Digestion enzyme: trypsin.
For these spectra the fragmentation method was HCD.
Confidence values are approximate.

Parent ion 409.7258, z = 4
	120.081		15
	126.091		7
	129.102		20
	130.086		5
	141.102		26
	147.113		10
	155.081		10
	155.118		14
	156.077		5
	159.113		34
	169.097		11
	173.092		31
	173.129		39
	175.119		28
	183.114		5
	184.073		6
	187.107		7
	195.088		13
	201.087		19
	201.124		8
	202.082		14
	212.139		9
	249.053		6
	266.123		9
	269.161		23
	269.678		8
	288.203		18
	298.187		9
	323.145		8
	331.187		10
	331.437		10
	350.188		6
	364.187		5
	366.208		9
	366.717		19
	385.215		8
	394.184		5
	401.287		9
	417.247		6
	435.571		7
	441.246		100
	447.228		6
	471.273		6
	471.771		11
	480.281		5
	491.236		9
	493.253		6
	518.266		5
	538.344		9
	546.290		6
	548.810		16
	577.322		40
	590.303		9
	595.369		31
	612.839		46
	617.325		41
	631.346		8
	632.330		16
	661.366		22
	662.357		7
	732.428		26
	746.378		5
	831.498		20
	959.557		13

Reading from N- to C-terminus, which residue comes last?
It is arginine (R).

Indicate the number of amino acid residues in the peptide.
Residue count: 16.

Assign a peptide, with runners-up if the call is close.
  GGSLPAGHQVHGHILR (0.99)

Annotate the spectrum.
141.102 = internal-PA-28 | 169.097 = internal-PA | 173.129 = internal-SL-28 | 175.119 = y(1) | 183.114 = internal-SL-18 | 184.073 = b(3)-18 | 195.088 = internal-GH | 201.124 = internal-SL | 202.082 = b(3) | 266.123 = internal-HQ | 269.678 = y(4)(2+) | 288.203 = y(2) | 298.187 = y(5)(2+) | 323.145 = internal-GHQ | 366.208 = y(9)(3+) | 366.717 = y(6)(2+) | 385.215 = y(10)(3+) | 394.184 = internal-AGHQ | 401.287 = y(3) | 441.246 = y(12)(3+) | 471.771 = y(8)-17(2+) | 480.281 = y(8)(2+) | 491.236 = internal-PAGHQ | 538.344 = y(4) | 548.810 = y(9)(2+) | 577.322 = y(10)(2+) | 590.303 = internal-PAGHQV | 595.369 = y(5) | 612.839 = y(11)(2+) | 661.366 = y(12)(2+) | 732.428 = y(6) | 831.498 = y(7) | 959.557 = y(8)

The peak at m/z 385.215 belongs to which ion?
m/z 385.215 is assigned as y(10)(3+), that is, the last 10 residues (GHQVHGHILR), charge 3+.